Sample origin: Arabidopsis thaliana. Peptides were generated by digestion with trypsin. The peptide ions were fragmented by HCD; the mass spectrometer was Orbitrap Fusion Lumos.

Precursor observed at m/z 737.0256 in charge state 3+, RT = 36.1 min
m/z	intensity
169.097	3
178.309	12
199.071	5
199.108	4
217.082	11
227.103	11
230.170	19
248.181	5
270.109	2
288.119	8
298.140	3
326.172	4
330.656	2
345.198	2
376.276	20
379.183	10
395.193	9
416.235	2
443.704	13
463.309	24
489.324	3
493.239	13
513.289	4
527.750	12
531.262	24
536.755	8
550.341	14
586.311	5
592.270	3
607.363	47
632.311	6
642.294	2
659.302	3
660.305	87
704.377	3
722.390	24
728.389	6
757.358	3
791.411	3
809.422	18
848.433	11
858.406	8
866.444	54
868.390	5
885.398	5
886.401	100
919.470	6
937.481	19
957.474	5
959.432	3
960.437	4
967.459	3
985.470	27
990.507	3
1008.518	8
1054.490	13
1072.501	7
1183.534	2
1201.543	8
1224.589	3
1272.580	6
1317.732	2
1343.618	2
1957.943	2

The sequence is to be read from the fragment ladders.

A precursor at m/z 737.0256 with charge 3+ means a neutral mass of 2208.055 Da.

The y series is read from the C-terminus and starts from water plus a proton (19.018):
y1 376.276: +357.258 = K(+229.16)
y2 463.309: +87.033 = S
y3 550.341: +87.032 = S
y4 607.363: +57.022 = G
y5 722.390: +115.027 = D
y6 809.422: +87.032 = S
y7 866.444: +57.022 = G
y8 937.481: +71.037 = A
y9 1008.518: +71.037 = A
y11 1224.589: +216.071 = a gap (could be D + T, or E + S, in either order)
MH+ - last y ion: 984.47 = a gap, not read here

b ions, from the N-terminus, starting at a proton (1.007):
b1 345.198: +344.191 = D with the terminal +229.16
b2 416.235: +71.037 = A
b3 531.262: +115.027 = D
b4 660.305: +129.043 = E
b5 757.358: +97.053 = P
b6 886.401: +129.043 = E
b7 985.470: +99.069 = V
b8 1072.501: +87.031 = S
b9 1201.543: +129.042 = E
b10 1272.580: +71.037 = A
b11 1343.618: +71.038 = A

matched_peptide = (tmt)-DADEPEVSEAAGSDGSSK(tmt); calculated_mass = 2208.044 Da.

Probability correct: 99%
Fragment assignments: y1 +K(tmt) 376.276, y2 +S 463.309, y3 +S 550.341, y4 +G 607.363, y5 +D 722.390, y6 +S 809.422, y7 +G 866.444, y8 +A 937.481, y9 +A 1008.518, y11 +SE 1224.589, b1 +(tmt)-D 345.198, b2 +A 416.235, b3 +D 531.262, b4 +E 660.305, b5 +P 757.358, b6 +E 886.401, b7 +V 985.470, b8 +S 1072.501, b9 +E 1201.543, b10 +A 1272.580, b11 +A 1343.618, y5-H2O 704.377, y6-H2O 791.411, y7-H2O 848.433, y8-H2O 919.470, y9-H2O 990.507, b4-H2O 642.294, b6-H2O 868.390, b7-H2O 967.459, b8-H2O 1054.490, b9-H2O 1183.534, a4 632.311, a6 858.406, a7 957.474, internal-SE-H2O 199.071, internal-EP-CO 199.108, internal-SE 217.082, internal-EP 227.103, internal-SEA-H2O 270.109, internal-SEA 288.119, internal-PEV 326.172, intact tag 230.170